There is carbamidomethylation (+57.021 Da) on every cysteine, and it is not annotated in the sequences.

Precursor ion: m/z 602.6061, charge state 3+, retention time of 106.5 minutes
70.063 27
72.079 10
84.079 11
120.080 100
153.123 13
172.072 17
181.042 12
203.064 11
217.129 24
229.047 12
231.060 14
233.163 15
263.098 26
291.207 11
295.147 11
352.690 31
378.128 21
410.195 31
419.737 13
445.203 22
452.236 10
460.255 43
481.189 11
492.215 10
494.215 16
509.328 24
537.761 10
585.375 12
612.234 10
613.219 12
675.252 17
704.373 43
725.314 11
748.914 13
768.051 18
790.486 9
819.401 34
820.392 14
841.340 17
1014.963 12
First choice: DDFLSDFFDPFSPTR
Posterior probability: 0.90
Other contenders: none found
Modifications: none; Precursor error: +1.1 ppm; Intensity explained: 48%; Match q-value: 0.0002
Peak assignments:
460.26: y4
704.37: y6
352.69: y6 2+
819.40: y7
410.20: y7 2+
231.06: b2
378.13: b3
675.25: b6-H2O
203.06: a2
70.06: imm(P)
120.08: imm(F)

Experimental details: The biological material was derived from Morus alba. Experimental condition: material: suspension culture cells; extract: total protein, phenol extraction, tryptic digest; time: 72 h. Peptides were generated by digestion with trypsin. Spectra from 6550 iFunnel Q-TOF LC/MS, fragmentation method CID.